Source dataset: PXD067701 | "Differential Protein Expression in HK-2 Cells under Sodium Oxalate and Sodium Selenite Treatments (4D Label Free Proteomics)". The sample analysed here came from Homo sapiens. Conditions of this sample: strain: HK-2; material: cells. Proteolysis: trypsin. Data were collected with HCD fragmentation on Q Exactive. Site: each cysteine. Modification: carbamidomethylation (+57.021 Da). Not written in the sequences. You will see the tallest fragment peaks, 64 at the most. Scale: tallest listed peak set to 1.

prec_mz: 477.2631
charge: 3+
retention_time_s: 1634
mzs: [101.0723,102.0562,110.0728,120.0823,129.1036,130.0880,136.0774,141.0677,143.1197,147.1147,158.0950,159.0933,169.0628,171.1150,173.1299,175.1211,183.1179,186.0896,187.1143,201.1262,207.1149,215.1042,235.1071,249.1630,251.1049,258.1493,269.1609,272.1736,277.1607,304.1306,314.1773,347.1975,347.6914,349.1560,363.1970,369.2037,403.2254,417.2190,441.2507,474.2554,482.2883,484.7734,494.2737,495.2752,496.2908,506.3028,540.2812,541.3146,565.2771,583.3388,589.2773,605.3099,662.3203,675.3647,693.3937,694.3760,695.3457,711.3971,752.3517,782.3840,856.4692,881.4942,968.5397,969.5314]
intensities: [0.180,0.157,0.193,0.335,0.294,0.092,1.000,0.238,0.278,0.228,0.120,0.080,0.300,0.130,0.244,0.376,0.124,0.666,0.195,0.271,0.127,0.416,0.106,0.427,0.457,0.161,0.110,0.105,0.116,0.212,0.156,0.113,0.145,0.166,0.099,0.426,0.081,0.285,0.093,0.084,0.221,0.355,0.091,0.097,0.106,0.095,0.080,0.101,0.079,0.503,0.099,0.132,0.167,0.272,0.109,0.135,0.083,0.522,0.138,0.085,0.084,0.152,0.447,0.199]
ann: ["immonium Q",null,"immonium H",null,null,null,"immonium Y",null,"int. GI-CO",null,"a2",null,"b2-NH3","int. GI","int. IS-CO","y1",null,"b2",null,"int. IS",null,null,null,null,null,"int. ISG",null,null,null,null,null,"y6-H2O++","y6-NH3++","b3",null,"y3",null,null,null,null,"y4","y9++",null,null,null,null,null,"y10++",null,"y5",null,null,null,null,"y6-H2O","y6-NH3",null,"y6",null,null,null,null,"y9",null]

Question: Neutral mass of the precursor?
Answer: Using (m/z − 1.00728) × 3, the mass is 1428.767 Da.

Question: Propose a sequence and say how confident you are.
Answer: ANYISGIQTIGHR
ID confidence: 99%

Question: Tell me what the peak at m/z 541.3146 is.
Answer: Ion: y10++. m/z: 541.3146. Corresponds to the last 10 residues (ISGIQTIGHR), charge 2+.

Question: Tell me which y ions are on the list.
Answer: y1, y3, y4, y5, y6, y9 and y10.

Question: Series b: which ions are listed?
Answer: b2 and b3.